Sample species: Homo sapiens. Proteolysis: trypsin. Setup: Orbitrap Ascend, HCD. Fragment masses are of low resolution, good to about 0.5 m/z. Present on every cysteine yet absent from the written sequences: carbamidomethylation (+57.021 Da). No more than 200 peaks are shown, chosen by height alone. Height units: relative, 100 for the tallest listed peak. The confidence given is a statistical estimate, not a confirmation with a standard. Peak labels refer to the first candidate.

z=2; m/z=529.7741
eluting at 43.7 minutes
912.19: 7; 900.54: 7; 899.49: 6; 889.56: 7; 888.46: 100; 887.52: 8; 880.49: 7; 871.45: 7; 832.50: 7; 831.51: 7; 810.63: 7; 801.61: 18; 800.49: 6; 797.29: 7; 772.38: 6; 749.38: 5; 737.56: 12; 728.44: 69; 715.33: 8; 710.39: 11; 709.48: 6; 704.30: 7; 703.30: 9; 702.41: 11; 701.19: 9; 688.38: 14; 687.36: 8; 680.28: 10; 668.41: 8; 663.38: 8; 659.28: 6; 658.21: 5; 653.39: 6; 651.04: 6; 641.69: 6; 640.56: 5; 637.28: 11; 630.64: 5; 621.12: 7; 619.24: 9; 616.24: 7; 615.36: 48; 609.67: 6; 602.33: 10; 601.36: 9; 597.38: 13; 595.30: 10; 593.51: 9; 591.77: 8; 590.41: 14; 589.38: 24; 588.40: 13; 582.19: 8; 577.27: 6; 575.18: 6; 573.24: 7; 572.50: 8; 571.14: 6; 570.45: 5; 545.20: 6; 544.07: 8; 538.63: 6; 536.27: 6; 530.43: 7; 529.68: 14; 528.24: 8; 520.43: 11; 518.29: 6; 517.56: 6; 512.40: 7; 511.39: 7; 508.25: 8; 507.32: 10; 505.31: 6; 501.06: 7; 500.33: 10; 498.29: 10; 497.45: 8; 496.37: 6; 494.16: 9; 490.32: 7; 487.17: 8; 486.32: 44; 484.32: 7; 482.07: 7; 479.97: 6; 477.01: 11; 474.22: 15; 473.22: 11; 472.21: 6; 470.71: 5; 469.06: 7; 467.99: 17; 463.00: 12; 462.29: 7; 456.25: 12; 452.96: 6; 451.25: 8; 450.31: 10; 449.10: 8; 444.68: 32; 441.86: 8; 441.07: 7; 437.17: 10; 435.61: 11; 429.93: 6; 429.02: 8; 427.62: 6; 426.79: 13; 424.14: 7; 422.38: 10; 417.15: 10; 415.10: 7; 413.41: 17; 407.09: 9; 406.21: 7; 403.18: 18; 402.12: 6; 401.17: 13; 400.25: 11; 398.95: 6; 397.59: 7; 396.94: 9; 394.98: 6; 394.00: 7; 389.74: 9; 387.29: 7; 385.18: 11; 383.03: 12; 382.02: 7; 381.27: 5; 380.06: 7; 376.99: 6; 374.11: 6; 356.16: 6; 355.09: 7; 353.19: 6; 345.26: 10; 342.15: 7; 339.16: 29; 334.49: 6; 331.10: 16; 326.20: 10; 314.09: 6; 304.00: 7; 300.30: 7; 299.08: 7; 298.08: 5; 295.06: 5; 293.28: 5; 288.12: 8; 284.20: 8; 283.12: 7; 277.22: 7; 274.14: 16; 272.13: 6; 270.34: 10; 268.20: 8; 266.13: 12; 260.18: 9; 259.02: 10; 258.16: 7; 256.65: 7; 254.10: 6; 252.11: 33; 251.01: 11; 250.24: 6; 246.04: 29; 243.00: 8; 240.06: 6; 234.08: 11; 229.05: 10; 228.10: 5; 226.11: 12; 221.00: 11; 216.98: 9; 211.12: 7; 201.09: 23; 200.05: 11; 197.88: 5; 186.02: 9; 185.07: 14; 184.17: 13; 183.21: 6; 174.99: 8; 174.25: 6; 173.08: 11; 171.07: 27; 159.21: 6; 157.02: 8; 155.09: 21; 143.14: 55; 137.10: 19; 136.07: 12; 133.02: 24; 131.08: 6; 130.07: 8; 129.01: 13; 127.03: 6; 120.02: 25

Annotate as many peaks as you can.
155.09 (y1 +K[Label:13C(6)15N(2)]) | 252.11 (y2 +P) | 339.16 (y3 +S) | 486.32 (y4 +F) | 615.36 (y5 +E) | 728.44 (y6 +L) | 888.46 (y7 +C) | 444.68 (y7(2+)) | 171.07 (b2 +AV) | 331.10 (b3 +C) | 573.24 (b5 +LE) | 137.10 (y1-H2O) | 710.39 (y6-H2O) | 143.14 (a2) | 120.02 (imm. F) | 487.17 (y4 iso1) | 616.24 (y5 iso1) | 889.56 (y7 iso1)

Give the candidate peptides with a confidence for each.
AVCLEFSPK[Label:13C(6)15N(2)] (near certain)

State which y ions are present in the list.
y1, y2, y3, y4, y5, y6 and y7.

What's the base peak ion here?
The signal at m/z 888.46 corresponds to y7, namely the last 7 residues (CLEFSPK), charge 1+.

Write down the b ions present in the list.
b2, b3 and b5.

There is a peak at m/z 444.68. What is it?
m/z 444.68 is due to y7(2+), that is, the last 7 residues (CLEFSPK), charge 2+.